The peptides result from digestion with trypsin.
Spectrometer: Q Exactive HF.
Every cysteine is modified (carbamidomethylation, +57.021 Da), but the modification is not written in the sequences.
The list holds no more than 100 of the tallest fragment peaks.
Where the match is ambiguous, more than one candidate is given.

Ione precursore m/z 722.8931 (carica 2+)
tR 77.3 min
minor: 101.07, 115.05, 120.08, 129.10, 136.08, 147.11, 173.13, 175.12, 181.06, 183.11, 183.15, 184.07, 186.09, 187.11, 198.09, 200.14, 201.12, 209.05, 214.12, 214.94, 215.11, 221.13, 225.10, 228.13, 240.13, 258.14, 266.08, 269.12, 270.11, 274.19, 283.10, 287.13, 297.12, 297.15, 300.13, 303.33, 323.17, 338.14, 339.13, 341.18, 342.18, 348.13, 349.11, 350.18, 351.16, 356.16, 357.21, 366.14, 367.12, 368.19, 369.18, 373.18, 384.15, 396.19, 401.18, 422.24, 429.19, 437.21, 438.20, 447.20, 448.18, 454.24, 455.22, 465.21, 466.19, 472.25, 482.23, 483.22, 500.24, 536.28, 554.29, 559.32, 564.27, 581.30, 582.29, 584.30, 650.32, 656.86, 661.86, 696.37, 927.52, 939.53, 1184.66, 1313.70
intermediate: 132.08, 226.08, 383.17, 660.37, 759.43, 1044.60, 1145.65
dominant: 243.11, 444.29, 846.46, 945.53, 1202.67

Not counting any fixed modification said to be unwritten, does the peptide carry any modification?
None.

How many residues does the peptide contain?
It contains 14 residues.

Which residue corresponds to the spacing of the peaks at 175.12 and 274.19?
Measured gap 99.07 versus residue mass 99.07: a match to valine (V).

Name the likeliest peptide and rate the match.
NQGTVVSVTDGIVR (99%)

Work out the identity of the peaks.
101.07 imm Q | 173.13 TV-CO internal | 175.12 y1 | 183.11 TV-H2O internal | 186.09 QG internal | 187.11 VS internal | 201.12 TV internal | 215.11 a2 | 225.10 b2-H2O | 226.08 b2-NH3 | 240.13 GTV-H2O internal | 243.11 b2 | 258.14 GTV internal | 269.12 QGT-H2O internal | 274.19 y2 | 283.10 b3-NH3 | 287.13 QGT internal | 300.13 b3 | 357.21 GTVV internal | 373.18 a4 | 383.17 b4-H2O | 384.15 b4-NH3 | 401.18 b4 | 444.29 y4 | 472.25 a5 | 482.23 b5-H2O | 483.22 b5-NH3 | 500.24 b5 | 559.32 y5 | 581.30 b6-H2O | 582.29 b6-NH3 | 656.86 y13-H2O 2+ | 660.37 y6 | 759.43 y7 | 846.46 y8 | 927.52 y9-H2O | 945.53 y9 | 1044.60 y10 | 1145.65 y11 | 1184.66 y12-H2O | 1202.67 y12 | 1313.70 y13-NH3

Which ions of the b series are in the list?
b2, b3, b4 and b5.